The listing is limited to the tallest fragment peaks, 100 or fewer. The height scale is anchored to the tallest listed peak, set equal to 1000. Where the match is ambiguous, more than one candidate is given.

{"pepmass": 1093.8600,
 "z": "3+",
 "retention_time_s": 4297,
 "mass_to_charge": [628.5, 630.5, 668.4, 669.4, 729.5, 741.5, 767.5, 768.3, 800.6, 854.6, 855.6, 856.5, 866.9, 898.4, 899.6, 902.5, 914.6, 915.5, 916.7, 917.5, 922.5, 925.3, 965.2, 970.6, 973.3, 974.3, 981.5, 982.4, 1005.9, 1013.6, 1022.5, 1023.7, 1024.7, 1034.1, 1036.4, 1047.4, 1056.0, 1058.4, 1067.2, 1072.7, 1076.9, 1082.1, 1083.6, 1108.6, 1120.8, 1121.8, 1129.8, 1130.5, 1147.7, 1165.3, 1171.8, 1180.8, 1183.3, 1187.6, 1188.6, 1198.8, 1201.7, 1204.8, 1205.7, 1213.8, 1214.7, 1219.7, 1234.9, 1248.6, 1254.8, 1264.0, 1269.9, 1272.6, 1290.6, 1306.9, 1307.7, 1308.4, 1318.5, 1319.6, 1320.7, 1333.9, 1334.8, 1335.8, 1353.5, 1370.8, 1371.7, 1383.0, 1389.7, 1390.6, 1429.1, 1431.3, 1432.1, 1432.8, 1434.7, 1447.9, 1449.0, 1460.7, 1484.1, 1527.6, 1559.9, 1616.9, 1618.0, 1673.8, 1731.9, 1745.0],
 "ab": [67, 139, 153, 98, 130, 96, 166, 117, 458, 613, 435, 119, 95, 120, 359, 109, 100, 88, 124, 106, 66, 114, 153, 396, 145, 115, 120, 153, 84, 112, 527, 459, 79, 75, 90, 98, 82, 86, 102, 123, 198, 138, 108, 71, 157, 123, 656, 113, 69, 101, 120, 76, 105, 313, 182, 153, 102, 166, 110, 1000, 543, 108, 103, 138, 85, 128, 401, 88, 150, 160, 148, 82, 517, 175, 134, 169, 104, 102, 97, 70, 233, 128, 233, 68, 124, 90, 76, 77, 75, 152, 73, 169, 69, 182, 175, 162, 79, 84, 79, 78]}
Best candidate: LIGEKVDVPAPDVNTN(deam)GQIMSWM(ox)VDEYNK
Match confidence: leaning
Runners-up: LIGEKVDVPAPDVNTN(deam)GQIM(ox)SWMVDEYNK - doubtful
Measured neutral mass: 3278.558 Da
Matched peaks (top candidate):
- 668.4: y5+
- 767.5: y6+
- 854.6: b8+
- 855.6: b8+ M+1
- 914.6: y7+
- 925.3: b18++
- 1022.5: b10+
- 1047.4: b20++
- 1129.8: y19++
- 1165.3: y20++
- 1187.6: y9+
- 1188.6: y9+ M+1
- 1213.8: y21++
- 1234.9: b12+
- 1306.9: b24++
- 1318.5: y10+
- 1319.6: y10+ M+1
- 1333.9: b13+
- 1334.8: b13+ M+1
- 1429.1: b26++
- 1447.9: b14+
- 1449.0: b14+ M+1
- 1527.6: y27++
- 1559.9: y12+
- 1616.9: y13+
- 1618.0: y13+ M+1
- 1731.9: y14+

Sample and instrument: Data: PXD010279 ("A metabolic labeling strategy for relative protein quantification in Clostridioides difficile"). The sample originates from Clostridioides difficile 630. The study establishes 15N metabolic labeling for relative protein quantification in Clostridioides difficile 630Δerm. Cytosolic proteomes of cells grown in complex medium (BHI) and two minimal media (CDMM, CDCM), harvested in late exponential and early stationary phase in biological triplicates, were spiked with a 15N-labelled heavy standard and compared with label-free quantification (NSAF, LFQ). Sample conditions: strain: 630Δerm; material: cells; extract: cytosolic protein fraction; medium: brain heart infusion (BHI) complex medium; time: late exponential phase; internal standard: 15N-labelled cells grown on 15N-CDCM. The digesting enzyme was trypsin. Peptides were fragmented with CID and the spectra were recorded on LTQ Orbitrap Velos. Fragment tolerance: 0.5 m/z.